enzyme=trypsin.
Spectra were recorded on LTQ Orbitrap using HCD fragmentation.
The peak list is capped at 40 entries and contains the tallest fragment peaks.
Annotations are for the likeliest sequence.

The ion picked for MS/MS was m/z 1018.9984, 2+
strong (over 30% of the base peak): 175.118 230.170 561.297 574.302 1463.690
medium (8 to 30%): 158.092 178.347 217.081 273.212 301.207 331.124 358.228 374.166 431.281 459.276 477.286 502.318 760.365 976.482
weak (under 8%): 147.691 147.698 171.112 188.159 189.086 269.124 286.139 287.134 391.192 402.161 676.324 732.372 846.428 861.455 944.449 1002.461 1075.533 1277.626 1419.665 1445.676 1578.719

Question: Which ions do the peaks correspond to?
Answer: 561.297: y5, 574.302: b4, 230.170: tag ion, 1463.690: y14, 175.118: y1, 301.207: b1, 273.212: a1, 459.276: b3, 358.228: b2, 760.365: b6, 431.281: a3, 217.081: int. TD, 374.166: y3-NH3, 331.124: int. GTDG, 158.092: y1-NH3, 732.372: a6, 287.134: y2-NH3, 846.428: y8, 391.192: y3, 1445.676: y14-H2O, 676.324: y6, 1578.719: y15, 1277.626: y12, 189.086: int. TD-CO, 944.449: b8-H2O, 171.112: int. GL, 1075.533: y10, 286.139: int. GLD

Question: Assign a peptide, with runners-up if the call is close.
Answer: (+229.16)-AGTDGETTTQGLDGLSER [high]

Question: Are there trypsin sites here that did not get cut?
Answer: Missed sites: 0.

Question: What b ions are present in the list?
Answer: b1, b2, b3, b4 and b6.

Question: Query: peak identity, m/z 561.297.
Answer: m/z 561.297 represents y5, namely the last 5 residues (GLSER), charge 1+.

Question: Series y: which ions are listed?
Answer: y1, y3, y5, y6, y8, y10, y12, y14 and y15.